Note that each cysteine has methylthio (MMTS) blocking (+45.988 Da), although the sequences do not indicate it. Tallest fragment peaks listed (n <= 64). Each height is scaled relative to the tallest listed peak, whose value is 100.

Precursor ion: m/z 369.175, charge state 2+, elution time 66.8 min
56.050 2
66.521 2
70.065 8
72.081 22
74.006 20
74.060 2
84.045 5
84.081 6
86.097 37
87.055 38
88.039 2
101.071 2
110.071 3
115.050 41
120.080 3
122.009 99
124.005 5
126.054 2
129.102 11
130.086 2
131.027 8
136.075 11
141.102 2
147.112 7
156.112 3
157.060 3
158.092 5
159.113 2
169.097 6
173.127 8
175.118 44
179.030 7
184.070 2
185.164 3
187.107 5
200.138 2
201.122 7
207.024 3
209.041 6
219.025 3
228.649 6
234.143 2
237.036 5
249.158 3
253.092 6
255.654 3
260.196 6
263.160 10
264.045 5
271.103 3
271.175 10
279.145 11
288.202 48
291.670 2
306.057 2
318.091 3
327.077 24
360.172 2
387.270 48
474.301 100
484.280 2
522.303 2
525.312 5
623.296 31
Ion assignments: 175.118 (y1), 288.202 (y2), 387.270 (y3), 474.301 (y4), 623.296 (y5), 115.050 (b2), 264.045 (b3), 158.092 (y1-NH3), 271.175 (y2-NH3), 228.649 (y4-H2O(2+)), 87.055 (a2), 360.172 (precursor-H2O(2+)), 159.113 (int SV-CO), 169.097 (int SV-H2O), 179.030 (int GC-CO), 187.107 (int SV), 207.024 (int GC), 209.041 (int CS-CO), 219.025 (int CS-H2O), 237.036 (int CS), 72.081 (immonium V), 86.097 (immonium L/I)
What it could be:
1) GGCSVLR	firm, 99%
Modifications: only the fixed ones
Chemical formula: C28H52N10O9S2
Theoretical neutral mass: 736.3360 Da
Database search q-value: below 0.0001
Source protein: T-complex protein 1 subunit gamma (CCT3, P39077)
Protein positions: 312-318

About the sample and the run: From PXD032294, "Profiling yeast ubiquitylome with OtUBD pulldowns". Source species: Saccharomyces cerevisiae. Sample details: material: whole cell lysate, affinity pulldown eluate; medium: YPD; time: mid-exponential phase. Proteolysis: trypsin. Run on Q Exactive.